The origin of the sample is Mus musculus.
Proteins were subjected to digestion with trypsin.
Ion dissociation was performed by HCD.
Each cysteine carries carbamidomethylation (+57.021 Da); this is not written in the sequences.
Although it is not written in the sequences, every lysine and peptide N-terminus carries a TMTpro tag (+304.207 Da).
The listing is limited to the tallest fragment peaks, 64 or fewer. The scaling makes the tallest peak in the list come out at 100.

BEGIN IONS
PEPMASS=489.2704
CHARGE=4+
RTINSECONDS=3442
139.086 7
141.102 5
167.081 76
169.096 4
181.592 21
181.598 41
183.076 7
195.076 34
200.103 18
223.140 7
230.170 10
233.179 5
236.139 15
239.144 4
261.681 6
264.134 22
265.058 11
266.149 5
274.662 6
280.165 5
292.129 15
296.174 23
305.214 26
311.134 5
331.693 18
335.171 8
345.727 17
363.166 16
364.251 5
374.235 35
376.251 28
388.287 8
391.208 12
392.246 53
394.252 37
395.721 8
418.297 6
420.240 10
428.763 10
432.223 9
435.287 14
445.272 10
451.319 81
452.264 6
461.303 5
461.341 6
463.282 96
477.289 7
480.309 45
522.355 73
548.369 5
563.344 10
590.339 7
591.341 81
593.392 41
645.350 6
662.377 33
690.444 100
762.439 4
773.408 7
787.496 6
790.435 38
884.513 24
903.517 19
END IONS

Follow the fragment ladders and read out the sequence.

Precursor neutral mass is 1953.052 Da (m/z 489.2704, charge state 4+).

y series, reading in from the C-terminus, initial value water plus a proton (19.018):
y1 451.319: +432.301 = K(+304.21)
y2 522.355: +71.036 = A
y3 593.392: +71.037 = A
y4 690.444: +97.052 = P
y5 787.496: +97.052 = P
Beyond the last y ion, up to the whole peptide (MH+): 1166.56 = residues not identified by this step

The b ions, taken from the N-terminus, build up from a proton (1.007):
b1 392.246: +391.239 = S with the terminal +304.21
b2 463.282: +71.036 = A
b3 591.341: +128.059 = Q
b4 662.377: +71.036 = A
b5 790.435: +128.058 = Q
b6 903.517: +113.082 = L/I

b 903.517 plus y 787.496 differs from the neutral mass plus two protons by 264.05 = residues not identified by this step

These singly charged ions give only part of the sequence: SAQAQL[gap 264.05]PPAAK. Mass does not tell L from I, so L stands for either.

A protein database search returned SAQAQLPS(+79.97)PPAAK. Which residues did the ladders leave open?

264.05: PS(+79.97), 264.051 by calculation
Its calculated mass is 1953.058 Da, and the precursor gives 1953.052.

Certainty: 99%
Fragment matches:
451.319 y1 +K
522.355 y2 +A
261.681 y2++
593.392 y3 +A
690.444 y4 +P
345.727 y4++
787.496 y5 +P
394.252 y5++
392.246 b1 +S
463.282 b2 +A
591.341 b3 +Q
662.377 b4 +A
790.435 b5 +Q
903.517 b6 +L
428.763 y6-H3PO4++
477.289 y7-H3PO4++
445.272 b2-H2O
645.350 b4-NH3
773.408 b5-NH3
364.251 a1
435.287 a2
563.344 a3
762.439 a5
141.102 int(PA-CO)
169.096 int(PA)
200.103 int(AQ)
265.058 int(PS(+79.97))
266.149 int(PPA)
305.214 cleaved tag